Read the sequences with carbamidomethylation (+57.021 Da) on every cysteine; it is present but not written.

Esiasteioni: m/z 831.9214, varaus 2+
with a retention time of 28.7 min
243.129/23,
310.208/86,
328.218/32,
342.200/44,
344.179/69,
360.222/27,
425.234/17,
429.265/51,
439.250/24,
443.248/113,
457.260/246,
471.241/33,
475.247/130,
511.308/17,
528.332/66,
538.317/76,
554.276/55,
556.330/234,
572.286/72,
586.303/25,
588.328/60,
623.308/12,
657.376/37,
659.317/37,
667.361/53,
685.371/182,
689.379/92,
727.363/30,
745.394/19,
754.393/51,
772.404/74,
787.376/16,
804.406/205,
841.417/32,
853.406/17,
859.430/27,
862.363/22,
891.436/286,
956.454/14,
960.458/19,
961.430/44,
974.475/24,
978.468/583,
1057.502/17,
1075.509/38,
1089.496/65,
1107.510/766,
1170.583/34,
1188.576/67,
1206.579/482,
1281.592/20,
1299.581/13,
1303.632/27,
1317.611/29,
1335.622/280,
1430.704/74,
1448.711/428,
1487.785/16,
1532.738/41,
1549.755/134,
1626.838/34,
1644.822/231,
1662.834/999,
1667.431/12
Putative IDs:
1) ITLEVESSDTIDNVK	0.99
Elemental formula: C70H119N17O29; Calculated mass: 1661.8360 Da; Precursor mass error: -4.6 ppm; Share of listed intensity explained: 91%; Backbone bonds with an ion: 12 of 14; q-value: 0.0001; Specificity: one end was not made by the enzyme; Stretches of unproven order: N13-K15
Annotation: 310.208 b3-H2O; 328.218 b3; 342.200 int LEV; 344.179 int TLE; 360.222 y3; 429.265 a4; 439.250 b4-H2O; 443.248 int TLEV; 457.260 b4; 471.241 int LEVE; 475.247 y4; 528.332 a5; 538.317 b5-H2O; 556.330 b5; 588.328 y5; 657.376 a6; 659.317 y12-H2O²⁺; 667.361 b6-H2O; 685.371 b6; 689.379 y6; 754.393 b7-H2O; 772.404 b7; 787.376 y7-NH3; 804.406 y7; 841.417 b8-H2O; 859.430 b8; 891.436 y8; 956.454 b9-H2O; 960.458 y9-H2O; 961.430 y9-NH3; 974.475 b9; 978.468 y9; 1057.502 b10-H2O; 1075.509 b10; 1089.496 y10-H2O; 1107.510 y10; 1170.583 b11-H2O; 1188.576 b11; 1206.579 y11; 1303.632 b12; 1317.611 y12-H2O; 1335.622 y12; 1430.704 y13-H2O; 1448.711 y13; 1532.738 y14-NH3; 1549.755 y14; 1662.834 precursor

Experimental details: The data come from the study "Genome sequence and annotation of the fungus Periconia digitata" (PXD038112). Species of origin: Periconia digitata. Recorded for this sample: strain: Y3 (CNCM I-4278); material: mycelium. Protease: trypsin. Acquisition was done on timsTOF Pro.